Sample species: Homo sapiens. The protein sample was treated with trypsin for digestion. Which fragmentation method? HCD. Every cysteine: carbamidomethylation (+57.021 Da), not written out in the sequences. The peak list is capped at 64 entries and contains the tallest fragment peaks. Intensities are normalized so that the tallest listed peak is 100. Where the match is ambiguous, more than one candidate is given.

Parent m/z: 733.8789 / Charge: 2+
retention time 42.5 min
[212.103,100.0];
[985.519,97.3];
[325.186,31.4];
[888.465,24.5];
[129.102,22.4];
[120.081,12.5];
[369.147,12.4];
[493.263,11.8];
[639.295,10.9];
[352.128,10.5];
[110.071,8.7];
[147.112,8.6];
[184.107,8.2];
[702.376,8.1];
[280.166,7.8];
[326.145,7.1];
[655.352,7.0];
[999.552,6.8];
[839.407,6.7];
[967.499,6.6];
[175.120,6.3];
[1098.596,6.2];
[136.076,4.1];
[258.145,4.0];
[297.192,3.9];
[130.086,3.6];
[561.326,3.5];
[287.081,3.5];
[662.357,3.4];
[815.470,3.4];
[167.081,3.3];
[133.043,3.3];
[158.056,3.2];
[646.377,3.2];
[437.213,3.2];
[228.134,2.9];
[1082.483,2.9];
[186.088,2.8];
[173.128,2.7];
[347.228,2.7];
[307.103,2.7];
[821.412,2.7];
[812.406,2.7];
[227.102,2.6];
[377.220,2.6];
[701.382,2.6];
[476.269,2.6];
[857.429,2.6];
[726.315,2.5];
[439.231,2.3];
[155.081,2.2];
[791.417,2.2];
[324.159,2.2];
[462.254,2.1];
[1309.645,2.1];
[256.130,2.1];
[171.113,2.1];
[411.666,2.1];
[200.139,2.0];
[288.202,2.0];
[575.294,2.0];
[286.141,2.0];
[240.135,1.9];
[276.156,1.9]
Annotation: y1 +K at 147.112; y3 +SL at 347.228; y4 +D at 462.254; y5 +V at 561.326; y7 +ET at 791.417; y8 +P at 888.465; y9 +P at 985.519; y9++ at 493.263; y10 +L at 1098.596; y12++ +PN at 655.352; b1 +[+43.0058]-N at 158.056; b3 +PN at 369.147; y1-H2O at 129.102; y1-NH3 at 130.086; y9-H2O at 967.499; b3-NH3 at 352.128; PNL internal at 325.186; PPETVD internal at 639.295
Ranked matches: {"[+43.0058]-NPNLPPETVDSLK": "confident, 99%"}
Chemical formula: C63H103N17O23
Calculated mass: 1465.7413 Da
Bond coverage: 9 of 12
Organism: Homo sapiens
Neutral mass: 1465.743 Da